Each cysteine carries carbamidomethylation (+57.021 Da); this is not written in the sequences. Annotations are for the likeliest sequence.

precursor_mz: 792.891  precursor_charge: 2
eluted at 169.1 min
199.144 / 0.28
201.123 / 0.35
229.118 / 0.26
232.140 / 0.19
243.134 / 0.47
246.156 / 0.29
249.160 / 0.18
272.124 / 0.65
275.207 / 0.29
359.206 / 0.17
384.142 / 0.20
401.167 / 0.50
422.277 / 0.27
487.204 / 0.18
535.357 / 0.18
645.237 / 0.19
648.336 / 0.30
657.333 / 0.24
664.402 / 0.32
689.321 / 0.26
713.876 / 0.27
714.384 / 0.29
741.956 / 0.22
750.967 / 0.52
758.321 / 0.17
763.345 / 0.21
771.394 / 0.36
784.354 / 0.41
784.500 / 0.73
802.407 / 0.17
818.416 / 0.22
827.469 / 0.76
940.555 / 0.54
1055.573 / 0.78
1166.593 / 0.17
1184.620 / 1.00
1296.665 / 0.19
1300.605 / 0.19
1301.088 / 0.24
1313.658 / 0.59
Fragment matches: y(2) +KK 275.207, y(3) +F 422.277, y(4) +L 535.357, y(5) +E 664.402, y(6) +Y 827.469, y(7) +L 940.555, y(8) +D 1055.573, y(9) +E 1184.620, y(10) +E 1313.658, y(10) 2+ 657.333, y(11) 2+ +L 713.876, b(2) +[Carbamyl]-DL 272.124, b(3) +E 401.167, b(5) +ED 645.237, b(6) +L 758.321, y(10)-H2O 2+ 648.336, internal-DL-CO 201.123, internal-DL 229.118, internal-LE 243.134, internal-LEED 487.204, y(11) 2+ 13C 714.384
Assignment: [Carbamyl]-DLEEDLYELFKK (almost certain, 99%)
Modifications: carbamylation on the N-terminus
Calculated mass: 1583.7719 Da
From protein: Phosphatidylinositol 4-kinase type 2-alpha (PI4K2A, Q9BTU6)

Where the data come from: The origin of the sample is Homo sapiens. Experimental condition: run type: fraction series; material: cell lysate tryptic digest; method: 2D SCX-RP UHPLC-MS/MS, long gradients; fraction: SCX 10 mM salt step. The peptides come from proteins digested with trypsin. The spectra were recorded with HCD fragmentation.